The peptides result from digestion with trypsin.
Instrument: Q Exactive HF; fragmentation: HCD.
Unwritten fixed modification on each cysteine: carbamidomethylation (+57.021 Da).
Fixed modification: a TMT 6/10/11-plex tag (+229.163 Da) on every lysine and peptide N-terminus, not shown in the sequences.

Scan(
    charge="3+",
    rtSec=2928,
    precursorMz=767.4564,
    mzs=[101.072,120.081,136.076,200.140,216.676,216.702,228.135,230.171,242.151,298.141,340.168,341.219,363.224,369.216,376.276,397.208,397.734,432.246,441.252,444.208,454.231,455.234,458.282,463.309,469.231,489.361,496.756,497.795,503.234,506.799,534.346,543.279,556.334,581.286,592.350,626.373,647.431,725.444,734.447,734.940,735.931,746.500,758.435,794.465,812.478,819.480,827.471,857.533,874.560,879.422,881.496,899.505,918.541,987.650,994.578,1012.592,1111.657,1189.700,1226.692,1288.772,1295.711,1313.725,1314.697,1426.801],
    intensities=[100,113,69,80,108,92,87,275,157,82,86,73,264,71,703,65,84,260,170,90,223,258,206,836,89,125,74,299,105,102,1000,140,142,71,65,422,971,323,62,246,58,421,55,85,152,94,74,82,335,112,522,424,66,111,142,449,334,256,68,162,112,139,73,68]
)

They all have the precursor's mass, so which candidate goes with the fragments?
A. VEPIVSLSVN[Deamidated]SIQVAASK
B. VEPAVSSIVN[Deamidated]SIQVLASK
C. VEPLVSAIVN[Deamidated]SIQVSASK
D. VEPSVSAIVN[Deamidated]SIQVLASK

Candidate B: VEPAVSSIVN[Deamidated]SIQVLASK.

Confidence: confident
Fragment assignments:
ion	m/z
y1	376.276
y2	463.309
y3	534.346
y4	647.431
y5	746.500
y6	874.560
y7	987.650
y9	1189.700
y10	1288.772
b2	458.282
b4	626.373
b5	725.444
b6	812.478
b7	899.505
b8	1012.592
b9	1111.657
b10	1226.692
b11	1313.725
b12	1426.801
y6-NH3	857.533
b6-H2O	794.465
b7-H2O	881.496
b8-H2O	994.578
b11-H2O	1295.711
internal-QV-CO	200.140
internal-QV	228.135
internal-IQ	242.151
internal-EPA	298.141
internal-IQV	341.219
internal-EPAV	397.208
internal-N[Deamidated]SIQ	444.208
Imm-Q	101.072
whole tag	230.171